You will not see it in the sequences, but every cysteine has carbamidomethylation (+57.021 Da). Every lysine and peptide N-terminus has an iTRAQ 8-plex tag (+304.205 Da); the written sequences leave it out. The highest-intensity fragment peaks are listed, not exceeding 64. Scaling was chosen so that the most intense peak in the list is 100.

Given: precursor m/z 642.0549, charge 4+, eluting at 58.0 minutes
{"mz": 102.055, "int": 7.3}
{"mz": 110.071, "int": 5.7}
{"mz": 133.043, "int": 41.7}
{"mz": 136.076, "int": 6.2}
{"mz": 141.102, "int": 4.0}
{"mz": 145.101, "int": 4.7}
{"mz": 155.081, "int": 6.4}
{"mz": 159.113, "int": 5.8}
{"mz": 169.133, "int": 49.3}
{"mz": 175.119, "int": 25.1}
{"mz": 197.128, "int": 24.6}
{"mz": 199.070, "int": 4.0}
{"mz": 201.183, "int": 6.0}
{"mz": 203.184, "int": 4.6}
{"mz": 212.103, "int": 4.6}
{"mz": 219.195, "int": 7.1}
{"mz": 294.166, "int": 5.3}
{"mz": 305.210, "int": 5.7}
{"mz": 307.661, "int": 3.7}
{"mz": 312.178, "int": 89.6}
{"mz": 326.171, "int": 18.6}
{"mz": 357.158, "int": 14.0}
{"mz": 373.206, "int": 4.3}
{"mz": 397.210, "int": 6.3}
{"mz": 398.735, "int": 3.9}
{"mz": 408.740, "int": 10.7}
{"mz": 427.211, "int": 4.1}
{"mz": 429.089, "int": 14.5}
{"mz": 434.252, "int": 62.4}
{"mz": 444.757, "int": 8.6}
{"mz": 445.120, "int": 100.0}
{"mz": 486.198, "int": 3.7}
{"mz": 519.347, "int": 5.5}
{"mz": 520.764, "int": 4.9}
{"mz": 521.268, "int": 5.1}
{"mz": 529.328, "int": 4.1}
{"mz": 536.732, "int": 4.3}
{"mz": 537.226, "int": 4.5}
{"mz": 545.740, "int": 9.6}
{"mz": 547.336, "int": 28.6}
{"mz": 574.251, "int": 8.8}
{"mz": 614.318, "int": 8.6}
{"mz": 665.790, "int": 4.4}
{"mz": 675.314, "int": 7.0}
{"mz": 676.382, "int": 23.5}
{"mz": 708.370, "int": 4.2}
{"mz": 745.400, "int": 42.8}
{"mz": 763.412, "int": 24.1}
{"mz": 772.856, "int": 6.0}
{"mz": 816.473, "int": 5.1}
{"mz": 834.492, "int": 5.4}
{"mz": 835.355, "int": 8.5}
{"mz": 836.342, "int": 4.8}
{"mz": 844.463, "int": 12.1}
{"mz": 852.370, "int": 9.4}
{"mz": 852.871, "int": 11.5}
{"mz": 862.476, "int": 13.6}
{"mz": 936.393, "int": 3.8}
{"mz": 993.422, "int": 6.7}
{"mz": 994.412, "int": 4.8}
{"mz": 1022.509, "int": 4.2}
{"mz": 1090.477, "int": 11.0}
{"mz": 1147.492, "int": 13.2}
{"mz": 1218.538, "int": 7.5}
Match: ELESVCPVEAGPGTCTFDHR (99%)
Mods: only the fixed ones | Theoretical neutral mass: 2564.1942 Da | Mass error: -1.5 ppm | From protein: 2',5'-phosphodiesterase 12 (Pde12, Q6AXQ5) | Residues the ladder does not order: P7-E9, T16-F17
Peaks accounted for:
- immonium E, 102.055
- immonium H, 110.071
- immonium C(cam), 133.043
- int GP, 155.081
- int PV-CO, 169.133
- y1, 175.119
- int PV, 197.128
- int GPG, 212.103
- y2-H2O, 294.166
- tag ion, 305.210
- y2, 312.178
- int PVE, 326.171
- int VCP, 357.158
- int PVEA, 397.210
- y3, 427.211
- b1, 434.252
- int CPVE, 486.198
- a2, 519.347
- b2-H2O, 529.328
- y9-H2O(2+), 536.732
- y9-NH3(2+), 537.226
- y9(2+), 545.740
- b2, 547.336
- y12-NH3(2+), 665.790
- y5, 675.314
- b3, 676.382
- b4-H2O, 745.400
- b4, 763.412
- a5, 834.492
- y6, 835.355
- b5-H2O, 844.463
- y15(2+), 852.370
- y15(2+)+i, 852.871
- b5, 862.476
- y7, 936.393
- y8, 993.422
- y8+i, 994.412
- b6, 1022.509
- y9, 1090.477
- y10, 1147.492
- y11, 1218.538

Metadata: The sample originates from Rattus rattus. Sample details: material: INS-1E insulinoma cells; strain: INS-1E. Enzyme used for proteolysis: trypsin. Fragment spectra were generated by HCD and measured on LTQ Orbitrap Velos.